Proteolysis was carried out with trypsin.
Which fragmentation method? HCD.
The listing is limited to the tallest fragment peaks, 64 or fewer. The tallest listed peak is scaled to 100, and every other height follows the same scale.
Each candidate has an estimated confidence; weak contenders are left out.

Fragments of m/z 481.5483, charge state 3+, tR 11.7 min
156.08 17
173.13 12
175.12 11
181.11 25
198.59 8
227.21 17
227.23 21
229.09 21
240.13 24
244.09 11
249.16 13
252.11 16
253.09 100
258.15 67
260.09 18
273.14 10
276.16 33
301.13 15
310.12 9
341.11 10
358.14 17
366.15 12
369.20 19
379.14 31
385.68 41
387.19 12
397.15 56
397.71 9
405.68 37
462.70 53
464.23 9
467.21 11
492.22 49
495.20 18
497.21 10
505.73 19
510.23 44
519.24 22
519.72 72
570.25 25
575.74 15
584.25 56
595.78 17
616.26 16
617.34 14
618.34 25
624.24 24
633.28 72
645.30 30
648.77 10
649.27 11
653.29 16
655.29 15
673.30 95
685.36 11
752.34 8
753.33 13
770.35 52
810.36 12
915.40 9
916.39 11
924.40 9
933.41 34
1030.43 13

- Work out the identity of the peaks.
  276.16 y2+ +EK, 519.24 y4+ +NE, 633.28 y5+ +N, 770.35 y6+ +H, 385.68 y6++, 933.41 y7+ +Y, 467.21 y7++, 595.78 y10++ +GSI, 653.29 y11++ +D, 253.09 b2+ +HD, 310.12 b3+ +G, 397.15 b4+ +S, 510.23 b5+ +I, 673.30 b6+ +Y, 810.36 b7+ +H, 405.68 b7++, 924.40 b8+ +N, 462.70 b8++, 519.72 b9++ +N, 584.25 b10++ +E, 648.77 b11++ +E, 258.15 y2-H2O+, 387.19 y3-H2O+, 616.26 y5-NH3+, 752.34 y6-H2O+, 915.40 y7-H2O+, 379.14 b4-H2O+, 492.22 b5-H2O+, 655.29 b6-H2O+, 575.74 b10-NH3++, 645.30 a6+, 229.09 int(NN), 244.09 int(NE), 252.11 int(HN), 260.09 int(DGS), 273.14 int(YH-CO), 301.13 int(YH), 358.14 int(NNE), 366.15 int(HNN), 495.20 int(HNNE), 649.27 b11++ isotope

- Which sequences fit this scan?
  * HDGSIYHNNEEK	99%

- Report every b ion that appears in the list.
  b2, b3, b4, b5, b6, b7, b8, b9, b10 and b11.

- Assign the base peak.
  The peak at m/z 253.09 is b2+: the first 2 residues (HD), charge 1+.

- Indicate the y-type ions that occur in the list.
  y2, y4, y5, y6, y7, y10 and y11.